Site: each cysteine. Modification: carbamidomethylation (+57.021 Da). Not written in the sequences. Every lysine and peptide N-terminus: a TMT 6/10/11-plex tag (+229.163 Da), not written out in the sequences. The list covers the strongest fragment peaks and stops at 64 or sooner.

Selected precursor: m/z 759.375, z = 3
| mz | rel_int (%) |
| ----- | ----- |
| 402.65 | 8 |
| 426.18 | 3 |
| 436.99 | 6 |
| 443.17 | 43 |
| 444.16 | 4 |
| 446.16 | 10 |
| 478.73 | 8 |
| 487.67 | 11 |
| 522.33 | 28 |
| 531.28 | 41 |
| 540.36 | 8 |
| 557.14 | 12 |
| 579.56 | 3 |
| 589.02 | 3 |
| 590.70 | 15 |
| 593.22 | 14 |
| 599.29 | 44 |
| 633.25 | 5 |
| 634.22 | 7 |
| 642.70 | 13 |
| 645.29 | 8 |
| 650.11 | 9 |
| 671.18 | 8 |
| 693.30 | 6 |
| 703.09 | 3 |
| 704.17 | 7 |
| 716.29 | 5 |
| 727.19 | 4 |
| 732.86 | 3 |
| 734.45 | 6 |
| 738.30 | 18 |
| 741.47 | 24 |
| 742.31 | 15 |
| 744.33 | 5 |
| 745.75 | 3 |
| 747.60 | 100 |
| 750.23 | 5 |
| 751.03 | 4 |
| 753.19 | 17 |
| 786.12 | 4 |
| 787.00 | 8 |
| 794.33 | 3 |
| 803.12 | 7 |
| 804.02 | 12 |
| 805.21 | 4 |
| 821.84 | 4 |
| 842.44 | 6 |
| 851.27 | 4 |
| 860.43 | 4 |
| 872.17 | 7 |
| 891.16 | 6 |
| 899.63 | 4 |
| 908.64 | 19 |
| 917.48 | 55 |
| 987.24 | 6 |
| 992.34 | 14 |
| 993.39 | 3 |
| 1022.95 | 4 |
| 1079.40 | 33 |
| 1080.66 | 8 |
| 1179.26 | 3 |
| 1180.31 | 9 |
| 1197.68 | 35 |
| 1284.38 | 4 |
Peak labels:
443.17	y(4)+
557.14	y(5)+
671.18	y(6)+
872.17	y(8)+
987.24	y(9)+
1197.68	y(11)+
599.29	y(11)++
1284.38	y(12)+
642.70	y(12)++
693.30	y(13)++
842.44	y(17)++
593.22	b(3)+
650.11	b(4)+
402.65	b(6)++
446.16	b(7)++
992.34	b(8)+
1079.40	b(9)+
645.29	b(11)++
860.43	b(15)++
917.48	b(16)++
1022.95	b(18)++
426.18	y(4)-NH3+
1180.31	y(11)-NH3+
908.64	b(16)-H2O++
590.70	y(11)-NH3++ or y(11)-H2O++
444.16	y(4)+ isotope
993.39	b(8)+ isotope
Best hit: SYLGPGSTSPLDNSNNPNGR (very high, 99%)
Modified residues: only the fixed ones
Explained intensity: 50%
Bond coverage: 12 of 19
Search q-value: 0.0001
Protein match: Sodium-dependent neutral amino acid transporter SLC6A17 (Slc6a17, Q8BJI1)
Location: 693-712
Taxon: Mus musculus
Observed mass: 2275.103 Da

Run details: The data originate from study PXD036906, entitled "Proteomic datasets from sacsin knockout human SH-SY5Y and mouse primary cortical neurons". Organism of origin: Mus musculus. enzyme=trypsin. Fragmentation = CID. The fragment scans are low resolution (about ±0.5 m/z).